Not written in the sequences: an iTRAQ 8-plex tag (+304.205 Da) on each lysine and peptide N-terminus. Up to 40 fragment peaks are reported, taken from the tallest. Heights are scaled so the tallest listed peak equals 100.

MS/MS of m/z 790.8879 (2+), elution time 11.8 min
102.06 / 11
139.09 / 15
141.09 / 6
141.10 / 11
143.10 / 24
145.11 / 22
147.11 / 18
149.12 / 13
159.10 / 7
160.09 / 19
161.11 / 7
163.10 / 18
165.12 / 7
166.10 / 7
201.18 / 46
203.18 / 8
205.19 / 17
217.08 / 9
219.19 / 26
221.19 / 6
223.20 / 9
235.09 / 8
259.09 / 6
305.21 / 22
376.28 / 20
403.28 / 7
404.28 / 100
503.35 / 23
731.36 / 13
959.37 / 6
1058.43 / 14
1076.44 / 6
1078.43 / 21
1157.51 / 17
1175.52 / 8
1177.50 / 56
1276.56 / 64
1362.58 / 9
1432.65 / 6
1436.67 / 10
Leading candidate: VVGNREEEEDT
P(correct): 90%
Mods: only the fixed ones; Error: -1.3 ppm; Backbone bonds with an ion: 4 of 10; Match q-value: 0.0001; Protein match: Thioredoxin-related transmembrane protein 1 (A0A3Q1FNQ6); Measured neutral mass: 1579.761 Da
Fragment assignments: 404.28 = b1 | 1177.50 = y10 | 503.35 = b2 | 305.21 = cleaved tag | 1078.43 = y9 | 376.28 = a1 | 731.36 = b10(2+) | 102.06 = y1-H2O | 217.08 = y2-H2O | 235.09 = y2

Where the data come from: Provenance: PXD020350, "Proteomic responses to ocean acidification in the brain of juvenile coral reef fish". The sample originates from Acanthochromis polyacanthus. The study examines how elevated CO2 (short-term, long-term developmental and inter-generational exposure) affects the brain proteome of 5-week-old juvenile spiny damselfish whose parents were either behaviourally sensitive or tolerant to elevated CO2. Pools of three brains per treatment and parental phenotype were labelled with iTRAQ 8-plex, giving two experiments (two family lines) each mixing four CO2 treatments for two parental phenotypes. Conditions of this sample: material: whole brain; time: juvenile, 5 weeks old; extract: protein, tryptic peptides, SCX fractionated; mixed channels: control and elevated CO2 (short-term, long-term, inter-generational) for sensitive and tolerant parental phenotypes. Digestion enzyme: trypsin. Instrument = Q Exactive HF.